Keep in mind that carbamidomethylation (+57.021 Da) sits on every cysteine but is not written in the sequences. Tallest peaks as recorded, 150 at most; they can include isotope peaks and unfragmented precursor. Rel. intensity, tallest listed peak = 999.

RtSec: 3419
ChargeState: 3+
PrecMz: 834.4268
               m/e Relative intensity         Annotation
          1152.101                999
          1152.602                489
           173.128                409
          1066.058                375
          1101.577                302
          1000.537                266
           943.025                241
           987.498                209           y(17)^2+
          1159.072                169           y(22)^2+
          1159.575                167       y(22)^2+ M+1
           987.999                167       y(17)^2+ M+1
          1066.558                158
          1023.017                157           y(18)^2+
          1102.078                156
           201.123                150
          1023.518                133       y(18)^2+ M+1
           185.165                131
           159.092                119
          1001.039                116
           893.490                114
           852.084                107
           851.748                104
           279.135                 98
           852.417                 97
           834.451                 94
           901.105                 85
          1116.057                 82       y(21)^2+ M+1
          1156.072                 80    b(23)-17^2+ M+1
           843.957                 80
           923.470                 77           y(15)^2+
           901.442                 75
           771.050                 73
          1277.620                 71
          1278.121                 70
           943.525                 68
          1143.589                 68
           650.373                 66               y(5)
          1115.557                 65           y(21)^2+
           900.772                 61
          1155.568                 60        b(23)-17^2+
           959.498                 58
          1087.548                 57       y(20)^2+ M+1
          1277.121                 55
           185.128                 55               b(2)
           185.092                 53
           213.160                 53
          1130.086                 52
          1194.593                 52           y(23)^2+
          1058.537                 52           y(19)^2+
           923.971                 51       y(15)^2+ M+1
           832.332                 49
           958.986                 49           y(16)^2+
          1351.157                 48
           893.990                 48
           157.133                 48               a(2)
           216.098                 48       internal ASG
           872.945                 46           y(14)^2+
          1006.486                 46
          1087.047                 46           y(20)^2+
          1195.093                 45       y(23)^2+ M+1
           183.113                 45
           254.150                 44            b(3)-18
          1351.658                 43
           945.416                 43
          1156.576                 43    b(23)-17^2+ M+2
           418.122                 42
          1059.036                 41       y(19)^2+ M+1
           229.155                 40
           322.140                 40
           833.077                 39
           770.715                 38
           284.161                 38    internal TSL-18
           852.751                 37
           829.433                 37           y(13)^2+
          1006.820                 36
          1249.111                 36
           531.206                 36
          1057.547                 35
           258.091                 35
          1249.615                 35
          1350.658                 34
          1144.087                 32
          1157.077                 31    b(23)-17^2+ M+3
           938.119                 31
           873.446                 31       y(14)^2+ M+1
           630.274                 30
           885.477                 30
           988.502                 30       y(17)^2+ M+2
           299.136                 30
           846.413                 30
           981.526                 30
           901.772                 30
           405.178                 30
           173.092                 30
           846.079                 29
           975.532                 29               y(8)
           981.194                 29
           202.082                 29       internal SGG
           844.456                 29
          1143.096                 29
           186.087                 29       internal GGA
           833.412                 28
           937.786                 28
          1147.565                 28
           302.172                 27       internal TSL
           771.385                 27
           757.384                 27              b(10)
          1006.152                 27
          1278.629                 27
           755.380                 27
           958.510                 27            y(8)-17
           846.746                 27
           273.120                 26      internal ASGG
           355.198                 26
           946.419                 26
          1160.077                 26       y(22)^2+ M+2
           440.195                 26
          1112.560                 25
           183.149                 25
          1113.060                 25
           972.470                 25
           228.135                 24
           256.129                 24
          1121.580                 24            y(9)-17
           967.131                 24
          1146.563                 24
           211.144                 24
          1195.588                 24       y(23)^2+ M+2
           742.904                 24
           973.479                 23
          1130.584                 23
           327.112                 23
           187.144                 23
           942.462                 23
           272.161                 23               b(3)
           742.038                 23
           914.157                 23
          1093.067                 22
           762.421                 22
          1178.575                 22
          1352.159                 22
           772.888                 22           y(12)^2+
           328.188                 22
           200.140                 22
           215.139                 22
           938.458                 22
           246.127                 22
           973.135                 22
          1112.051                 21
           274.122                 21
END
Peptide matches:
#1 LASGGAAGATSLCFVYPLDFARTR | 0.99
Formula: C111H173N31O33S | Share of listed intensity explained: 25% | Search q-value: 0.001 | Measured neutral mass: 2500.259 Da

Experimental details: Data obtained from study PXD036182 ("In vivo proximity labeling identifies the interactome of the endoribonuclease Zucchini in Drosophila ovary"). Origin (species): Drosophila melanogaster. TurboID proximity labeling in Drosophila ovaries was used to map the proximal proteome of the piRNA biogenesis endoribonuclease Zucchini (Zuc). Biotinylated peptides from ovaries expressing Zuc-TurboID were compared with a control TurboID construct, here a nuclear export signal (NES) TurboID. Recorded for this sample: material: ovary; genotype: transgenic Zucchini-TurboID; treatment: bait: Zucchini-TurboID; extract: streptavidin-enriched biotinylated peptides. Digestion: trypsin. These are HCD spectra acquired on Orbitrap Eclipse.